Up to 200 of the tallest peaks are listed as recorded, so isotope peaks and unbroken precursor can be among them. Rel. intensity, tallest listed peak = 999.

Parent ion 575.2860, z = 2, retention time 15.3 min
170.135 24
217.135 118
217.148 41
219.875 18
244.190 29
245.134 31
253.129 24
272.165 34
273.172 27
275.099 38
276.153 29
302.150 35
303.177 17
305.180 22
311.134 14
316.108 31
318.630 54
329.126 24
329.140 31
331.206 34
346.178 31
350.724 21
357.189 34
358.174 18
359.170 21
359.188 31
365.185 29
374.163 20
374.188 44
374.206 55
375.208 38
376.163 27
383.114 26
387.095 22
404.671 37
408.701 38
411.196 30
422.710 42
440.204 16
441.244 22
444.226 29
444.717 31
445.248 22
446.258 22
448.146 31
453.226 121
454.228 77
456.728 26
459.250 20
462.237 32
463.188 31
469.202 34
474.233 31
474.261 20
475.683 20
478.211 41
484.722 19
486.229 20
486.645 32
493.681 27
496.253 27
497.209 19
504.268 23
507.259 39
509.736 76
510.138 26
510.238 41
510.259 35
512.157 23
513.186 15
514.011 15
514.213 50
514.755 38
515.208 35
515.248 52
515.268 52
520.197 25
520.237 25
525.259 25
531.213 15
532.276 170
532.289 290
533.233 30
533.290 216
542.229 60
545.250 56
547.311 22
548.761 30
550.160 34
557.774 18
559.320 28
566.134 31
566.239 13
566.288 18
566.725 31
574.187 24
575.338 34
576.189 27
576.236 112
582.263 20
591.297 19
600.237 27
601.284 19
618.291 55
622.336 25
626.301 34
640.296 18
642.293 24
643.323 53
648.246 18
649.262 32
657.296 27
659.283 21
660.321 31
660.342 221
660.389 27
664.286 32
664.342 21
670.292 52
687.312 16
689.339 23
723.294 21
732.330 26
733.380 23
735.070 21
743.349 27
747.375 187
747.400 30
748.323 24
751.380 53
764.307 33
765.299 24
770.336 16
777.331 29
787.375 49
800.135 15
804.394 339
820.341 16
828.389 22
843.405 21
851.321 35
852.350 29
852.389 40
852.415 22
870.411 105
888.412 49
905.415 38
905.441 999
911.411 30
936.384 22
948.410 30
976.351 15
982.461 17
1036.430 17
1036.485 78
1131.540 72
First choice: LMTGSQSAAQR
Probability correct: 99%
Modified residues: none; Molecular formula: C45H80N16O17S; Monoisotopic mass: 1148.5608 Da; Share of listed intensity explained: 42%; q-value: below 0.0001; Source protein: Multifunctional fatty acid oxidation complex subunit alpha FadJ (fadJ, A0A0H3CEI3); Protein positions: 270-280; Protein's organism: Caulobacter vibrioides; Precursor neutral mass: 1148.557 Da; Residues the ladder does not order: Q10-R11
Fragment ions: 217.14 (a2), 245.13 (b2), 303.18 (y2), 346.18 (b3), 357.19 (y3-NH3), 358.17 (int QSAA), 365.19 (y7-H2O++), 374.19 (y7++), 444.23 (y9-H2O++), 444.72 (y9-NH3++), 445.25 (y4), 453.23 (y9++), 509.74 (y10-H2O++), 510.24 (y10-H2O++ isotope), 515.25 (y5-NH3), 532.29 (y5), 566.29 (parent-H2O++), 618.29 (b6), 643.32 (y6-NH3), 660.34 (y6), 687.31 (b7-H2O), 747.38 (y7), 787.38 (y8-NH3), 804.39 (y8), 888.41 (y9-NH3), 905.44 (y9), 1036.49 (y10)

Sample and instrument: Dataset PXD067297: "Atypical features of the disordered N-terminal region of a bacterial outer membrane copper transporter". organism=Caulobacter vibrioides NA1000. Conditions of this sample: strain: NA1000; medium: PYE. The proteins had been digested by trypsin. Acquisition was done on timsTOF Pro.